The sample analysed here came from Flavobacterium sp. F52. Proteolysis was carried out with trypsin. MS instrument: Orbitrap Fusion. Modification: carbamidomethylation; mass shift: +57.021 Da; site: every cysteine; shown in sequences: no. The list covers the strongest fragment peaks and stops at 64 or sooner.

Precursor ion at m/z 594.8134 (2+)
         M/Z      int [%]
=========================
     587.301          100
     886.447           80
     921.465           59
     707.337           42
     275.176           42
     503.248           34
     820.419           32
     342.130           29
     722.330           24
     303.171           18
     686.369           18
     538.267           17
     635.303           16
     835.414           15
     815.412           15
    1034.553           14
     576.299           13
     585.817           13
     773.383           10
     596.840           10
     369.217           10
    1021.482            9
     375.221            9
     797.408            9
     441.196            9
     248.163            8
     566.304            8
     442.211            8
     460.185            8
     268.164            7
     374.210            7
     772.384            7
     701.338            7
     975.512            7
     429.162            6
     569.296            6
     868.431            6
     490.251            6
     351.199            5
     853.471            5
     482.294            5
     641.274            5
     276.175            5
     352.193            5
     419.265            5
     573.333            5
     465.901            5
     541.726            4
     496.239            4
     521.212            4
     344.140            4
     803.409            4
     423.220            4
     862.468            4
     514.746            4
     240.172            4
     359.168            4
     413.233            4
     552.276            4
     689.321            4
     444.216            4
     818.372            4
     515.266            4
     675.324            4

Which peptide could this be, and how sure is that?
1. GPLTIMDVNTK (confidence 0.90)

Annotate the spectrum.
921.47 → y8
707.34 → y6
820.42 → y7
1034.55 → y9
576.30 → y5
585.82 → parent-H2O++
369.22 → b4
248.16 → y2
566.30 → y10++
460.19 → internal MDVN
268.16 → b3
351.20 → b4-H2O
482.29 → b5
240.17 → a3
689.32 → y6-H2O

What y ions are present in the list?
y2, y5, y6, y7, y8, y9 and y10.

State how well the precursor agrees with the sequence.
Calculated m/z 594.8183 implies an error of -8.2 ppm.